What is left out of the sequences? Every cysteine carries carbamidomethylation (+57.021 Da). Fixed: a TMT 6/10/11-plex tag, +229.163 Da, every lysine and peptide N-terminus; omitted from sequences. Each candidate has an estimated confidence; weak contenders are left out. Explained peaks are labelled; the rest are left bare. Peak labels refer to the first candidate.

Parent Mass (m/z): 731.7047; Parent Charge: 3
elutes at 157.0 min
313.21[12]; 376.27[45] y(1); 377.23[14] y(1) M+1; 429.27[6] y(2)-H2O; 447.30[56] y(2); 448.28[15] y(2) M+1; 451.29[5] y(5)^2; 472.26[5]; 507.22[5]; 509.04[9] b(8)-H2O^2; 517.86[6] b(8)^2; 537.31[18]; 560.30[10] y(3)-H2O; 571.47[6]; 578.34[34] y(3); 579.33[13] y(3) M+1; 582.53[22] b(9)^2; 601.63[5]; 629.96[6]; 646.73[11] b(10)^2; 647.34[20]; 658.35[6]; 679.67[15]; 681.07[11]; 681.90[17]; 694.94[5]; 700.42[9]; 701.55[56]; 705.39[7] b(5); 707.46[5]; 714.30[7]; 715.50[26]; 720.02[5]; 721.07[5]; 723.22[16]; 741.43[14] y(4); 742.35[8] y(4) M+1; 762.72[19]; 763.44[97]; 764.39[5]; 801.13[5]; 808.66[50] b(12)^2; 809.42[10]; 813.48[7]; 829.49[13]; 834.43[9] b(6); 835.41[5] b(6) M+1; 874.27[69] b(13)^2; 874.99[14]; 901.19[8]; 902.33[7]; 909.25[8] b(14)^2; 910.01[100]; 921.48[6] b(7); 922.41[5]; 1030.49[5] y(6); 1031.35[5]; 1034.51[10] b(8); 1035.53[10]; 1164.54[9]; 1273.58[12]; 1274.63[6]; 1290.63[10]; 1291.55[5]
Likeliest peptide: ATVGFESLEECYMAK 0.99
Explained intensity: 42%
Cleavages seen: 10 of 14
From protein: Dihydrolipoyllysine-residue acetyltransferase component of pyruvate dehydrogenase complex, mitochondrial (DLAT, P10515)
Position in protein: 133-147
Taxon: Homo sapiens

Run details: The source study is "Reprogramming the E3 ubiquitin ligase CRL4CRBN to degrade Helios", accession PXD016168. Derived from Homo sapiens. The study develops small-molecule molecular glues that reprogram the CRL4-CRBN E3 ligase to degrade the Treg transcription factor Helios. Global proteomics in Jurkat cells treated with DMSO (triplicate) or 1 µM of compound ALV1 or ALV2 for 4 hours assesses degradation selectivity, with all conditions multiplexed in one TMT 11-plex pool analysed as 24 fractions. Conditions of this sample: run type: fraction series; strain: Jurkat; material: cells; health: T-cell acute lymphoblastic leukemia cell line; time: 4 hours; tmt channels: vehicle (DMSO) x3, ALV1 1 µM, ALV2 1 µM; fraction: 6. The peptides result from digestion with trypsin. Acquired on Orbitrap Fusion Lumos with CID. Fragment masses are of low resolution, good to about 0.5 m/z.